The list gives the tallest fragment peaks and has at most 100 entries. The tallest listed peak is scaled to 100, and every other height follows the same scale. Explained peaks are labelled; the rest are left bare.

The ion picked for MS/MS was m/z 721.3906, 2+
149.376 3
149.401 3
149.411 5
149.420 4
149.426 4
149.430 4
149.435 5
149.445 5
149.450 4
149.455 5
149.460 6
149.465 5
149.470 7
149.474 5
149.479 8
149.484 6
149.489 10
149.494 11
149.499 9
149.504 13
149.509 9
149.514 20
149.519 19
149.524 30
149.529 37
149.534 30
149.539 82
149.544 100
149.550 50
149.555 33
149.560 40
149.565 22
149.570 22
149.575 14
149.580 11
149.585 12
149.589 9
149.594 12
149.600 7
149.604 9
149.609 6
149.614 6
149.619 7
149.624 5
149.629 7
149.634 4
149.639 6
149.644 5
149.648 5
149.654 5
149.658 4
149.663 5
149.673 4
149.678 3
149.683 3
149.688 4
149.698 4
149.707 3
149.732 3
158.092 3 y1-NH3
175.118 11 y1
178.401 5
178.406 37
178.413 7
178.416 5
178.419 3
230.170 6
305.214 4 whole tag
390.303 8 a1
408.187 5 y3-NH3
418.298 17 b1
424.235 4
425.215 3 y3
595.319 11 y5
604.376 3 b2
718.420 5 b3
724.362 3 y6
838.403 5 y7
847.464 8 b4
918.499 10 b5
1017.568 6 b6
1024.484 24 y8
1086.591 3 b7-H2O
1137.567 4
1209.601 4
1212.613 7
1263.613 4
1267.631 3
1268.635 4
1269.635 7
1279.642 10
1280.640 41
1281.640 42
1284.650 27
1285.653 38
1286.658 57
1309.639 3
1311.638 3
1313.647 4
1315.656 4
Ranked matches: {"[+304.2071]-IWNEAVSYR": 0.90}
PTMs: a TMTpro tag on the N-terminus; Mass error: -1.4 ppm; Matched intensity: 11%; Bond coverage: 7 of 8; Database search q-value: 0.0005; From protein: Pseudouridylate synthase PUS7L (PUS7L, Q9H0K6); Order taken from the database: S7-Y8

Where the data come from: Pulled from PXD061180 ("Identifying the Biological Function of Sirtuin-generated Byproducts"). The specimen is from Homo sapiens. Experimental condition: strain: HCT116; material: cell lysate; extract: soluble fraction after 48-58 °C heat gradient; multiplexed treatments: water control, O-acetyl-ADP-ribose, ADP-ribose, nicotinamide, NAD, AMP (1 mM each). The protease here was trypsin. The measurements used Orbitrap Fusion Lumos as the mass spectrometer and HCD for fragmentation.